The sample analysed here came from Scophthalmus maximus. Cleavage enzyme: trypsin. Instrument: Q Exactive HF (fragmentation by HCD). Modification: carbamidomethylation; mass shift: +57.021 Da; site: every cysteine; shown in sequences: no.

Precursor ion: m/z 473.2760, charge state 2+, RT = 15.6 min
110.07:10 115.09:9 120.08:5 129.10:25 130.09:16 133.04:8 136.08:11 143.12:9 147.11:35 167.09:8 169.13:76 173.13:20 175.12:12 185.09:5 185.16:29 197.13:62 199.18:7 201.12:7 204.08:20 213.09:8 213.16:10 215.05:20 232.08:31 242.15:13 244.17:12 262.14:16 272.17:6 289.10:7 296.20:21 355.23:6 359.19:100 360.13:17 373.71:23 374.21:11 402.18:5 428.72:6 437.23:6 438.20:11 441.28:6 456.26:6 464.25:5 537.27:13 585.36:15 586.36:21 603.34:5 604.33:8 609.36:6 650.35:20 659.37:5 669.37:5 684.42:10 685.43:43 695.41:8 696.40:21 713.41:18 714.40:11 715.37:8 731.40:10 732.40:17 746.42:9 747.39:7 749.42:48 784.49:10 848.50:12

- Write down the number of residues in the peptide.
  Residues: 9.

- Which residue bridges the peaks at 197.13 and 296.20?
  The spacing comes out at 99.07. That corresponds to valine (V), residue mass 99.07.

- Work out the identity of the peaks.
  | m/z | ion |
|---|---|
| 147.11 | y1 |
| 438.20 | y4 |
| 537.27 | y5 |
| 650.35 | y6 |
| 749.42 | y7 |
| 848.50 | y8 |
| 197.13 | b2 |
| 296.20 | b3 |
| 129.10 | y1-H2O |
| 130.09 | y1-NH3 |
| 685.43 | y7-CH4SO |
| 732.40 | y7-NH3 |
| 784.49 | y8-CH4SO |
| 169.13 | a2 |
| 441.28 | parent-CH4SO(2+) |

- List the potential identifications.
  PVVIVSGM[+15.9949]K
Probability correct: 0.99

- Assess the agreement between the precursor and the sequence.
  Computed m/z 473.2755, giving +1.0 ppm error.